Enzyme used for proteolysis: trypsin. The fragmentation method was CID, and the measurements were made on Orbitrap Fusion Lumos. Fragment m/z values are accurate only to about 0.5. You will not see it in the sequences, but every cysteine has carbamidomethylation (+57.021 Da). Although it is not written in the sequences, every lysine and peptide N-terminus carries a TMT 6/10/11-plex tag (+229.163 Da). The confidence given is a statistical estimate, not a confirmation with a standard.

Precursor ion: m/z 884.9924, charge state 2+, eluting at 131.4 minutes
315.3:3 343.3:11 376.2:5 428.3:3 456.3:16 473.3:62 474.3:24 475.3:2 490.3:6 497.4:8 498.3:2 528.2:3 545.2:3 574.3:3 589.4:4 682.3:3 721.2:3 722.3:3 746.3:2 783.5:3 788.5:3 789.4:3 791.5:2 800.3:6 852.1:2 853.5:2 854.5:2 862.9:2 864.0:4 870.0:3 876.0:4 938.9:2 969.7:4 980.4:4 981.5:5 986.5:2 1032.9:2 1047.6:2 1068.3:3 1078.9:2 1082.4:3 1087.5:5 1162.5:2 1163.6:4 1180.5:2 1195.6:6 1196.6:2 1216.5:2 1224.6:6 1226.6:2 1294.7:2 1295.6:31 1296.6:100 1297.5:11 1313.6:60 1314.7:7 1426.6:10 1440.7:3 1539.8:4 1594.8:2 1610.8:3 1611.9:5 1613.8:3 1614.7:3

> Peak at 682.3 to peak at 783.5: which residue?
Between the peaks lies a gap of 101.2, matching threonine (T), for which the residue mass is 101.0.

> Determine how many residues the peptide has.
The peptide is 14 residues long.

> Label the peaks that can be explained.
y12-NH3 = 1296.6 | y12 = 1313.6 | y12-H2O = 1295.6 | b2 = 456.3 | b1 = 343.3 | y12-NH3 isotope = 1297.5 | y13 = 1426.6 | y12 isotope = 1314.7 | b10 = 1224.6 | y7 = 800.3 | y10 = 1087.5 | b7 = 969.7 | prec-H2O++ = 876.0 | a1 = 315.3 | a2 = 428.3 | y4 = 545.2 | b5 = 783.5 | y4-NH3 = 528.2 | b4 = 682.3 | y9 = 986.5 | b13 = 1594.8

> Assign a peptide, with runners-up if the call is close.
1. LLPETVSPSAPSWR	confident